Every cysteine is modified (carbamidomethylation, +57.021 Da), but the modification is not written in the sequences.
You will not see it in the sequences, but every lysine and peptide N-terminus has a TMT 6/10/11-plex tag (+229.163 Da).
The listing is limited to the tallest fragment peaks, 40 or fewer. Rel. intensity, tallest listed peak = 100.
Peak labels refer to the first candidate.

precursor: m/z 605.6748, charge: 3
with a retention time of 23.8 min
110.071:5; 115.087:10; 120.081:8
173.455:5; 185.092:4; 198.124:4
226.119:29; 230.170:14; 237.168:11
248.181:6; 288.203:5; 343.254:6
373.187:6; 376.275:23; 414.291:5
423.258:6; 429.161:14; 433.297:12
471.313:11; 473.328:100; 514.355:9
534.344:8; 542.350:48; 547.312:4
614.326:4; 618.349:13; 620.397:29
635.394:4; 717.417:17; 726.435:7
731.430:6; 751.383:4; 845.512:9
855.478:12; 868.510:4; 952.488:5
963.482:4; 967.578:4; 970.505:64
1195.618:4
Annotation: y1 +K at 376.275, y2 +P at 473.328, y2(2+) at 237.168, y3 +F at 620.397, y5 +PQ at 845.512, y5(2+) at 423.258, b1 +L at 343.254, b2 +A at 414.291, b3 +G at 471.313, b4 +A at 542.350, b6 +PS at 726.435, b7 +E at 855.478, b8 +D at 970.505, b10 +PQ at 1195.618, y4-NH3 at 731.430, b8-H2O at 952.488, a4 at 514.355, internal-PS at 185.092, internal-PQ-CO at 198.124, internal-PQ at 226.119, internal-PQF at 373.187, internal-PSED at 429.161, imm(F) at 120.081, intact tag at 230.170
Peptide call: LAGAPSEDPQFPK
Estimated probability: 99%
Error: +2.5 ppm | Explained intensity: 80% | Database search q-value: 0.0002 | Protein: Sulfhydryl oxidase 1 (QSOX1, O00391) | Location: 488-500 | Precursor neutral mass: 1814.003 Da

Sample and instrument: Derived from Homo sapiens. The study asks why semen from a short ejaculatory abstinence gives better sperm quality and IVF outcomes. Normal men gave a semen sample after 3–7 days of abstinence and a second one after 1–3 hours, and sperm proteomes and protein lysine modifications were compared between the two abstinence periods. Digestion was done with trypsin. The measurements used Orbitrap Fusion as the mass spectrometer and HCD for fragmentation.